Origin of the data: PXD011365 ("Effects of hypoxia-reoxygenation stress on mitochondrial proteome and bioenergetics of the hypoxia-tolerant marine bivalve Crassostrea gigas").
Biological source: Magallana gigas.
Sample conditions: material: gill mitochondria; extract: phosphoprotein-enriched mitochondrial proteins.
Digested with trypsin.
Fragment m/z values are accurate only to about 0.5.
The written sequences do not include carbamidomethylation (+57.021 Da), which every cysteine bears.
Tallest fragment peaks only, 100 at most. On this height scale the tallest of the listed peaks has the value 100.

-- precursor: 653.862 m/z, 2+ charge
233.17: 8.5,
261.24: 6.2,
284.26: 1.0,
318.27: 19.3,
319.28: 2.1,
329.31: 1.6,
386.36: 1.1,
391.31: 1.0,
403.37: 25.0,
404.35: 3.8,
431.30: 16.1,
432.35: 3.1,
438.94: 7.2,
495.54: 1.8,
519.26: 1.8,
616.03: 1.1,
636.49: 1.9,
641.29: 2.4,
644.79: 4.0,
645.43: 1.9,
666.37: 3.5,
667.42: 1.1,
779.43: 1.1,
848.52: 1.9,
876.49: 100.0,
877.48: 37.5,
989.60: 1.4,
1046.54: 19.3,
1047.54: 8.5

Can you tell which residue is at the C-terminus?
Arginine, symbol R.

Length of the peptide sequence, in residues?
It contains 11 residues.

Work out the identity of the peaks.
391.31 y3 +TDR | 519.26 y4 +Q | 666.37 y5 +F | 876.49 y7 +PI | 438.94 y7^2+ | 1046.54 y9 +GL | 261.24 b2 +FI | 318.27 b3 +G | 431.30 b4 +L | 641.29 b6 +PI | 233.17 a2 | 403.37 a4 | 644.79 precursor-H2O^2+ | 432.35 b4 isotope | 667.42 y5 isotope | 877.48 y7 isotope | 1047.54 y9 isotope

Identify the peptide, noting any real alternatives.
FIGLPIFQTDR
Assignment confidence: 99%